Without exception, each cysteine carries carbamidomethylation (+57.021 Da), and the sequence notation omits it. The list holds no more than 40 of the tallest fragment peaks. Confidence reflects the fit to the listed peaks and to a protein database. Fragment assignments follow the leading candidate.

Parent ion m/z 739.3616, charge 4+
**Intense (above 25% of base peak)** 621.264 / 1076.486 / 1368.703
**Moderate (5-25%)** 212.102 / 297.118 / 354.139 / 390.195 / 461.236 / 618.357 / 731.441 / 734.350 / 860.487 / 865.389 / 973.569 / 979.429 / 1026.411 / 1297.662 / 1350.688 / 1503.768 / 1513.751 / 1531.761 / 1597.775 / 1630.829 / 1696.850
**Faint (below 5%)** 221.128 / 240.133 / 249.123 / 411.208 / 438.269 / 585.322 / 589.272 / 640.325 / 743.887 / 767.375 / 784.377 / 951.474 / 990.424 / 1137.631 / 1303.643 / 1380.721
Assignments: 390.20 -> y4, 461.24 -> y5, 621.26 -> y6, 734.35 -> y7, 865.39 -> y8, 979.43 -> y9, 1076.49 -> y10, 589.27 -> y11^2, 585.32 -> b5, 1297.66 -> b12, 1368.70 -> b13, 1531.76 -> b14, 1630.83 -> b15, 438.27 -> b4-H2O, 640.33 -> b12-H2O^2, 1350.69 -> b13-H2O, 1513.75 -> b14-H2O, 1503.77 -> a14, 212.10 -> int. PN, 221.13 -> int. FT-CO, 249.12 -> int. FT
Candidate: EVKVEKPTADAEAYVFTPNMICAGGEK (0.99)
Modifications: only the fixed ones
Chemical formula: C129H204N32O43S2
Calculated monoisotopic mass: 2953.4201 Da
Precursor error: -1.0 ppm
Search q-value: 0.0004
Source protein: Complement C1s subcomponent (C1S, P09871)
Residues: 597-623
Measured neutral mass: 2953.417 Da

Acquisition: Taxonomy: Homo sapiens. Label-free proteomics of cerebrospinal fluid from children with bacterial meningitis, viral meningitis and non-infected hospital controls. The aim is to find proteins that distinguish bacterial meningitis from the other groups as diagnostic biomarkers. Sample details: material: cerebrospinal fluid. The protease here was trypsin. What were the spectra measured on? Q Exactive. Charge deconvolution was applied to those fragments whose charge was readable.